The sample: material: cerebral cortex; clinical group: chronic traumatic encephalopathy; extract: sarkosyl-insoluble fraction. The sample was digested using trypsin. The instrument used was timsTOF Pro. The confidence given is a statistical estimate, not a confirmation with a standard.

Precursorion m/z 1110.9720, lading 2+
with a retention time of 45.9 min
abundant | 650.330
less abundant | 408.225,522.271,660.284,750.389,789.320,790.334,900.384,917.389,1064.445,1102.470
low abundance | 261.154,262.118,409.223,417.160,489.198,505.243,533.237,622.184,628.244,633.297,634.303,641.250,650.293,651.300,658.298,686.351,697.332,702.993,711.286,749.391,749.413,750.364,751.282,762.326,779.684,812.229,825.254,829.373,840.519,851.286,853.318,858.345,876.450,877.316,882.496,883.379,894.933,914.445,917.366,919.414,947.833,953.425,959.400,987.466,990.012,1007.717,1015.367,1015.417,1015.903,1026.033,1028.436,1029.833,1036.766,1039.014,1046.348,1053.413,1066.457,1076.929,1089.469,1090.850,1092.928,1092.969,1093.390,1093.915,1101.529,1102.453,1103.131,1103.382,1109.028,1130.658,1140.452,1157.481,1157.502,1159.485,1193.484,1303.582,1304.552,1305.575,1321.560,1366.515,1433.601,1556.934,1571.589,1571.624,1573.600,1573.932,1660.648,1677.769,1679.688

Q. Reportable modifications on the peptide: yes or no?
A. Yep: trioxidation on C12.

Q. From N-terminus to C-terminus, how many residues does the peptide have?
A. 18 residues.

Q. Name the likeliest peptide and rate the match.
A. ADETKDEQFEQC(triox)VQNFNK (probable, 90%)

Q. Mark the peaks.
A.
ion	m/z
y2	261.154
NF internal	262.118
y3	408.225
b4	417.160
y4-NH3	505.243
y4	522.271
QFEQ internal	533.237
y5-NH3	633.297
y5	650.330
b6	660.284
y6	749.391
b7	789.320
y7	900.384
b8	917.389
y15^2	953.425
y8	1028.436
b9	1064.445
y17-H2O^2	1066.457
precursor-NH3^2	1102.453
y9-NH3	1140.452
y9	1157.481
b10	1193.484
y10	1304.552
b11	1321.560
b13	1571.624

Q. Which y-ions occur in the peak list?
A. y2, y3, y4, y5, y6, y7, y8, y9, y10 and y15.